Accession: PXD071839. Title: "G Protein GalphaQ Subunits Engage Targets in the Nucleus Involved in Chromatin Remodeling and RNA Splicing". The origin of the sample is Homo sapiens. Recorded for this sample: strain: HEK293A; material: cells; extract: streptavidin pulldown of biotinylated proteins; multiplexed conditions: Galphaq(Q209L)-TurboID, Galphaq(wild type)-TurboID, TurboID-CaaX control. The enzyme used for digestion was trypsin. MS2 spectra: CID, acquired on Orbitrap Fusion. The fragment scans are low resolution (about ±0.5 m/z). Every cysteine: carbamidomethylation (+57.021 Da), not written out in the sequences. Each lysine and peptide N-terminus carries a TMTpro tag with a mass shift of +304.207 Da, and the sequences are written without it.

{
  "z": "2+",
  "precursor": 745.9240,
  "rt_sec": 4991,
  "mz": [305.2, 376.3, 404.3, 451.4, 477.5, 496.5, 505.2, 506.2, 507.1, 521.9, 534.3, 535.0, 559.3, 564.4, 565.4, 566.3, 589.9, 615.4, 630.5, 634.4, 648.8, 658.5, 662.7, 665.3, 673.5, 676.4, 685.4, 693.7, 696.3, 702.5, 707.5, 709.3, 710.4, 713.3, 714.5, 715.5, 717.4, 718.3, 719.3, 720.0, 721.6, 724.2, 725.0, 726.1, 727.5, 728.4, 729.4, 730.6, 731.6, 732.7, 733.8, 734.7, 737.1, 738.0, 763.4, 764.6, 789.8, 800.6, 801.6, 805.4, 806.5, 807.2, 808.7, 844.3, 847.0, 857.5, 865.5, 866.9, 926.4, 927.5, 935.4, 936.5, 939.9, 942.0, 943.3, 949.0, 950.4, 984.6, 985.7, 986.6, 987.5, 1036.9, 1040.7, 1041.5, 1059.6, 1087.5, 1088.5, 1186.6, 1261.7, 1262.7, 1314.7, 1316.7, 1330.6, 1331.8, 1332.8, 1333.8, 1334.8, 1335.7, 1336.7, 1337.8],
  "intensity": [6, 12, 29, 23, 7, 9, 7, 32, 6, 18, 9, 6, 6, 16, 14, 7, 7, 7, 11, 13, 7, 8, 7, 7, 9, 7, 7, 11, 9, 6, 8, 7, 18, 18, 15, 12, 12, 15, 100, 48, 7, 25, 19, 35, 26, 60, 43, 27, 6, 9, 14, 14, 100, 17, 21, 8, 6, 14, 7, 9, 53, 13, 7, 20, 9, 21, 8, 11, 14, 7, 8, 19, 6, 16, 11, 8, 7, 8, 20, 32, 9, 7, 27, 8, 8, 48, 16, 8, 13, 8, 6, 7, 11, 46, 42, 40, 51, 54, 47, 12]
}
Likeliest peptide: VTEEYNK (confidence 99%)
Modifications: only the fixed ones; Mass error: +4.1 ppm; Share of listed intensity explained: 25%; Bonds covered: 6 of 6
Annotation: 737.1 [prec-H2O^2], 728.4 [y3], 1087.5 [y6], 986.6 [y5], 404.3 [b1], 451.4 [y1], 857.5 [y4], 763.4 [b4], 710.4 [y3-H2O], 1088.5 [y6 iso1], 926.4 [b5], 565.4 [y2], 634.4 [b3], 376.3 [a1], 987.5 [y5 iso1], 505.2 [b2], 566.3 [y2 iso1], 927.5 [b5 iso1]